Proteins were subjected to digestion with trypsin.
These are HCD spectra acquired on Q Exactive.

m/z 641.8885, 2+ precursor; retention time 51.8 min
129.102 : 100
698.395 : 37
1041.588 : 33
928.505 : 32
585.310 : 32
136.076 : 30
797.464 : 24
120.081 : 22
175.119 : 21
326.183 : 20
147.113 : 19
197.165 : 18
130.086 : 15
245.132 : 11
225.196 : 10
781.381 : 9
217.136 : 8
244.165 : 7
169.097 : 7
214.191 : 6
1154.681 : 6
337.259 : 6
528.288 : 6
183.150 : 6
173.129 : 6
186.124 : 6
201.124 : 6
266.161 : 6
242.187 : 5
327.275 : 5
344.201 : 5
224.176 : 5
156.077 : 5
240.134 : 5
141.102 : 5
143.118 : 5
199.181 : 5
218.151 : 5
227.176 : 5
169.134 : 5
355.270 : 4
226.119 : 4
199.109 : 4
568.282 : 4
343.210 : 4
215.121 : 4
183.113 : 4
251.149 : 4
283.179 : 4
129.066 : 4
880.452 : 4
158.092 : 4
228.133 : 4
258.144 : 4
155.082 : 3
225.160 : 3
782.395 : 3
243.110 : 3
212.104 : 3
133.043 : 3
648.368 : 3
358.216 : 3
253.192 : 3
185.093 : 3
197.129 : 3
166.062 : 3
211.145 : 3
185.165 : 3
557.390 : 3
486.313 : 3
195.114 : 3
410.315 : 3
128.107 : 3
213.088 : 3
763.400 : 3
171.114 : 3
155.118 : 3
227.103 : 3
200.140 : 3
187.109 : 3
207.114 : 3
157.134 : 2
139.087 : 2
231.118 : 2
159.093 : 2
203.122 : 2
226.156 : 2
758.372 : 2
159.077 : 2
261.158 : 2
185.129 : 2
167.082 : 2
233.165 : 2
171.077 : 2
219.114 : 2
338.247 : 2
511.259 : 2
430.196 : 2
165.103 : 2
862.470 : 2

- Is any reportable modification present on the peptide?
  None.

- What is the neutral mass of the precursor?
  1281.762 Da, obtained as 2 × (m/z − 1.00728).

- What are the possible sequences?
    KIIMVIGGGAPAR: 99%

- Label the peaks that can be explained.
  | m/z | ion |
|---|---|
| 158.092 | y1-NH3 |
| 175.119 | y1 |
| 214.191 | a2 |
| 224.176 | b2-H2O |
| 225.160 | b2-NH3 |
| 226.119 | GAP internal |
| 228.133 | IGG internal |
| 240.134 | APA internal |
| 242.187 | b2 |
| 243.110 | GGGA internal |
| 326.183 | y3-NH3 |
| 327.275 | a3 |
| 337.259 | b3-H2O |
| 338.247 | b3-NH3 |
| 343.210 | y3 |
| 344.201 | IMV internal |
| 355.270 | b3 |
| 358.216 | IIM internal |
| 486.313 | b4 |
| 511.259 | y6-NH3 |
| 528.288 | y6 |
| 568.282 | y7-NH3 |
| 585.310 | y7 |
| 698.395 | y8 |
| 797.464 | y9 |
| 928.505 | y10 |
| 1041.588 | y11 |
| 1154.681 | y12 |

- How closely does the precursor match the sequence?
  m/z (calc) = 641.8868; error = +2.6 ppm.